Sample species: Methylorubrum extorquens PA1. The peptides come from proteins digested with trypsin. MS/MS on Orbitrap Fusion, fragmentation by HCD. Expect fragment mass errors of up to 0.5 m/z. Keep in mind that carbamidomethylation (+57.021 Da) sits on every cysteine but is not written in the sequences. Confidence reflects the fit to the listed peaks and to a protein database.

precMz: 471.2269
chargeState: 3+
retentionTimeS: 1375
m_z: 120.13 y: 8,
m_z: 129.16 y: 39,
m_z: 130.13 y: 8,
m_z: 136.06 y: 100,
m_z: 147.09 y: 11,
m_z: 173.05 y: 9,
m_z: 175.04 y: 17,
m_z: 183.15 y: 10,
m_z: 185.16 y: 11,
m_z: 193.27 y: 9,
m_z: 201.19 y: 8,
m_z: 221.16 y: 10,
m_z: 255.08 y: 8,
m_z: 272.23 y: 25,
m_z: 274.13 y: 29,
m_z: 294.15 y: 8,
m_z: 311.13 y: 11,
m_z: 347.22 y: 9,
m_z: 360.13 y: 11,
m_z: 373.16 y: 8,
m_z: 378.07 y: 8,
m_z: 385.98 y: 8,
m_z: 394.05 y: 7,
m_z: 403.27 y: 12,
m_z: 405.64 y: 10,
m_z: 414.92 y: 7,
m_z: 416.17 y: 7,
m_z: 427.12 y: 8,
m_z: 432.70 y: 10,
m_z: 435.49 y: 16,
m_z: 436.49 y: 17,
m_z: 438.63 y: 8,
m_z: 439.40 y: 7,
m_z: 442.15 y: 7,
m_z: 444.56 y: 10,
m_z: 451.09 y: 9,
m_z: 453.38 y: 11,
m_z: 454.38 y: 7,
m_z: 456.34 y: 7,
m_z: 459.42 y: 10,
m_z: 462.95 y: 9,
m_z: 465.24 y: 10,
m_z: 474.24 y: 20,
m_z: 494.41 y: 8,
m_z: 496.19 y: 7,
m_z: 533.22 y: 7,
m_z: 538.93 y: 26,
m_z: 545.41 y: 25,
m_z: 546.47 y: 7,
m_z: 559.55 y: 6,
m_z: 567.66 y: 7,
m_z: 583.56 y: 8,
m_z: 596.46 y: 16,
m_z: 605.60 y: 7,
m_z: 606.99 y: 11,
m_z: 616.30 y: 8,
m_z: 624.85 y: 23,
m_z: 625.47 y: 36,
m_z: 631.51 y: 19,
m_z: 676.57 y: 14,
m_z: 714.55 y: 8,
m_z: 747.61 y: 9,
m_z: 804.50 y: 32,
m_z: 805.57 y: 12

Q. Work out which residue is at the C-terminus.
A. R (arginine).

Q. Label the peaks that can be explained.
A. y1 = 175.04, y2 = 274.13, y3 = 403.27, y4 = 474.24, y5 = 545.41, y6 = 676.57, y7 = 747.61, y8 = 804.50, y11 2+ = 538.93, y12 2+ = 596.46, y13 2+ = 624.85, b2 = 221.16, y4-H2O = 456.34, imm. Y = 136.06, y5 13C = 546.47, y8 13C = 805.57

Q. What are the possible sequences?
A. {"YGDGSKGAMAAEVR": "99%"}

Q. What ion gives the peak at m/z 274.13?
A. That peak, m/z 274.13, is y2: the last 2 residues (VR), charge 1+.